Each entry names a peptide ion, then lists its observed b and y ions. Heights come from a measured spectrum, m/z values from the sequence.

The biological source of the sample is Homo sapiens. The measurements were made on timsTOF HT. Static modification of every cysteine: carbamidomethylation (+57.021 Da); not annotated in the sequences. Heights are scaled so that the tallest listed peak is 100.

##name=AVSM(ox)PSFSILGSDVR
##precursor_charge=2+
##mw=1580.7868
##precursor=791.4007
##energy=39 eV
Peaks
258.145	14% b(3)
274.187	28% y(2)
389.214	35% y(3)
405.180	20% b(4)
476.246	25% y(4)
502.233	12% b(5)
533.268	71% y(5)
589.265	19% b(6)
646.352	100% y(6)
736.333	5% b(7)
759.436	25% y(7)
823.365	9% b(8)
846.468	93% y(8)
936.450	6% b(9)
993.536	55% y(9)
1049.534	9% b(10)
1080.568	27% y(10)
1177.621	87% y(11)
1324.657	6% y(12)
1411.689	12% y(13)
$$$$

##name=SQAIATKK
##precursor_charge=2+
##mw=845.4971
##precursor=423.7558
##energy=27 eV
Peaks
216.098	12% b(2)
275.208	22% y(2)
287.135	9% b(3)
376.255	15% y(3)
400.219	7% b(4)
447.293	35% y(4)
560.377	56% y(5)
631.414	100% y(6)
759.472	7% y(7)
$$$$

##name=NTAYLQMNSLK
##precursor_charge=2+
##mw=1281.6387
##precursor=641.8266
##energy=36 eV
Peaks
287.135	58% b(3)
450.198	65% b(4)
461.272	100% y(4)
592.312	49% y(5)
720.371	84% y(6)
833.455	80% y(7)
996.518	38% y(8)
1067.555	34% y(9)
$$$$

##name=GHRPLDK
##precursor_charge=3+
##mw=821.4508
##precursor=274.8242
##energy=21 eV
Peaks
262.140	77% y(2)
314.692	98% y(5)++
338.680	100% b(6)++
351.189	61% b(3)
375.224	76% y(3)
472.277	68% y(4)
561.326	28% b(5)
628.378	52% y(5)
676.353	37% b(6)
$$$$

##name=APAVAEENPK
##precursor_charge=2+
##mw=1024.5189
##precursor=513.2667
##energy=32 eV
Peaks
244.166	32% y(2)
339.203	57% b(4)
358.208	50% y(3)
487.251	70% y(4)
687.331	62% y(6)
786.399	38% y(7)
857.436	100% y(8)
$$$$

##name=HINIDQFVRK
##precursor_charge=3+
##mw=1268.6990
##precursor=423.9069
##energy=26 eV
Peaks
303.214	77% y(2)
365.193	84% b(3)
402.282	47% y(3)
478.277	100% b(4)
549.351	32% y(4)
593.304	72% b(5)
677.409	50% y(5)
792.436	54% y(6)
905.520	33% y(7)
$$$$

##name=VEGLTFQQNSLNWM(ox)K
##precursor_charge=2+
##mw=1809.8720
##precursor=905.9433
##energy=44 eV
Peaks
229.118	16% b(2)
286.140	100% b(3)
294.148	6% y(2)
399.224	22% b(4)
480.228	22% y(3)
500.271	28% b(5)
594.270	16% y(4)
647.340	21% b(6)
707.354	19% y(5)
775.398	27% b(7)
794.387	11% y(6)
903.457	23% b(8)
908.429	7% y(7)
1017.500	8% b(9)
1036.488	51% y(8)
1104.532	6% b(10)
1164.547	16% y(9)
1217.616	5% b(11)
1311.615	26% y(10)
1331.659	15% b(12)
1412.663	39% y(11)
1517.738	6% b(13)
1582.768	5% y(13)
1664.774	5% b(14)
$$$$

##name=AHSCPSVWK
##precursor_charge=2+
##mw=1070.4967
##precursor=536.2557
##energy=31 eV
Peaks
333.192	20% y(2)
456.166	100% b(4)
616.345	37% y(5)
640.251	39% b(6)
739.319	54% b(7)
776.376	29% y(6)
863.408	35% y(7)
$$$$

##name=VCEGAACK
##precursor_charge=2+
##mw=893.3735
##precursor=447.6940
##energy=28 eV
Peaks
260.106	78% b(2)
307.143	59% y(2)
378.181	63% y(3)
449.218	37% y(4)
506.239	73% y(5)
635.282	78% y(6)
795.312	100% y(7)
$$$$